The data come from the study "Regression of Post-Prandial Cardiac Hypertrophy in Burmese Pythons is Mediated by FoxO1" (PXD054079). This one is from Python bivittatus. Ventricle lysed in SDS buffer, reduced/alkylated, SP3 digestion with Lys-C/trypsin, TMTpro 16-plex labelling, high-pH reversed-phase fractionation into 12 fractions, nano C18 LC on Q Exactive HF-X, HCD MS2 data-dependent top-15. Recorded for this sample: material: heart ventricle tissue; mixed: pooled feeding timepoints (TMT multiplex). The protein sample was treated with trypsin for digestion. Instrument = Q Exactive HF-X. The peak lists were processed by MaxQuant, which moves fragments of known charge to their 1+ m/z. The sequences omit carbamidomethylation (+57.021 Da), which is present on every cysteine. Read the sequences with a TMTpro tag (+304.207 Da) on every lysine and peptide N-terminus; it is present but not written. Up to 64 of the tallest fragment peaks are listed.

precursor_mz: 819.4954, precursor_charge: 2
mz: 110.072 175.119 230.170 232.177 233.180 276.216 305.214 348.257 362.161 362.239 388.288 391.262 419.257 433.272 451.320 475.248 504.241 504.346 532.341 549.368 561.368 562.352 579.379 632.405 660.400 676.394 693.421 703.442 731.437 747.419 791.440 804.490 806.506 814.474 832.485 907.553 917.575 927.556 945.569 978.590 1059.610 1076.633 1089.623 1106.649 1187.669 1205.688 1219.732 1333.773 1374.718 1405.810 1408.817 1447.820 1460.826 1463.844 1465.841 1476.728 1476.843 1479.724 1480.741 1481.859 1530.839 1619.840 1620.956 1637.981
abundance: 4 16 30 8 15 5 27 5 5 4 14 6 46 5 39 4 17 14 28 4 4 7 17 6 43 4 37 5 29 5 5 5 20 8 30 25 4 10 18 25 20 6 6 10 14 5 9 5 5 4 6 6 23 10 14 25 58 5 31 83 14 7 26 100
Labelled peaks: tag ion = 305.21 | a1 = 391.26 | b1 = 419.26 | y1 = 451.32 | a2 = 504.35 | b2 = 532.34 | y2-H2O = 561.37 | y2-NH3 = 562.35 | y2 = 579.38 | a3 = 632.41 | b3 = 660.40 | y3-NH3 = 676.39 | y3 = 693.42 | a4 = 703.44 | b4 = 731.44 | a5 = 804.49 | y4 = 806.51 | b5-H2O = 814.47 | b5 = 832.49 | y5 = 907.55 | a6 = 917.58 | b6-H2O = 927.56 | b6 = 945.57 | y6 = 978.59 | b7 = 1059.61 | y7-NH3 = 1089.62 | y7 = 1106.65 | b8 = 1187.67 | y8 = 1219.73 | p = 1637.98
Shortlist:
1. NLQATLNQK (almost certain)
Calculated mass: 1636.9757 Da
Mass error: +0.3 ppm
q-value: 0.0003
Protein: Early endosome antigen 1 (EEA1, A0A9F5MV58)
Location: 397-405
Neutral mass: 1636.976 Da
Order taken from the database: none